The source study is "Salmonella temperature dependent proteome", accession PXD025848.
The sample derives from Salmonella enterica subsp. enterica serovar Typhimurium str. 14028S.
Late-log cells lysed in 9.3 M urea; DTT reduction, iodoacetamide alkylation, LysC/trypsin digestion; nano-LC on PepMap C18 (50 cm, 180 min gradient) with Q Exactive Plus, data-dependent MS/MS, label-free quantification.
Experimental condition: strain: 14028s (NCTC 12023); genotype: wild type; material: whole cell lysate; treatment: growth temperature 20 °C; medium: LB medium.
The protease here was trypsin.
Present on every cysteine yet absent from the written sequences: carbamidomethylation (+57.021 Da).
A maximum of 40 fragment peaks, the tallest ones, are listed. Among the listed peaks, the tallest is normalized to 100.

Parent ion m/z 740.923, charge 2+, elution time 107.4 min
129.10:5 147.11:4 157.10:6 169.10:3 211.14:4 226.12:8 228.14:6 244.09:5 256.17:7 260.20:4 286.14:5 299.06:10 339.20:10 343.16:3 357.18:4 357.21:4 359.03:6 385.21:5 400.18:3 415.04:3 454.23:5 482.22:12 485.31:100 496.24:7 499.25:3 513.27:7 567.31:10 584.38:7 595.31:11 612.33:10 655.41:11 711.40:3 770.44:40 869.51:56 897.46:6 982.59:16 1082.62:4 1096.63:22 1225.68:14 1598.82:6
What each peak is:
147.11	y1
260.20	y2
485.31	y4
584.38	y5
655.41	y6
770.44	y7
869.51	y8
982.59	y9
1096.63	y10
1225.68	y11
157.10	b2
256.17	b3
385.21	b4
499.25	b5
612.33	b6
711.40	b7
897.46	b9
482.22	b5-NH3
595.31	b6-NH3
129.10	a2
357.21	a4
226.12	internal PQ
228.14	internal NL
244.09	internal EN
286.14	internal GVE
339.20	internal PQL
343.16	internal VEN
357.18	internal ENL
400.18	internal GVEN
Best candidate: VGVENLVDAVPQLK [0.99]
Formula: C66H113N17O21
Theoretical neutral mass: 1479.8297 Da
Intensity explained: 86%
Bond coverage: 11 of 13
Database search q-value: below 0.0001
Measured neutral mass: 1479.831 Da
Order not fixed by the main ion series: V1-G2, P11-Q12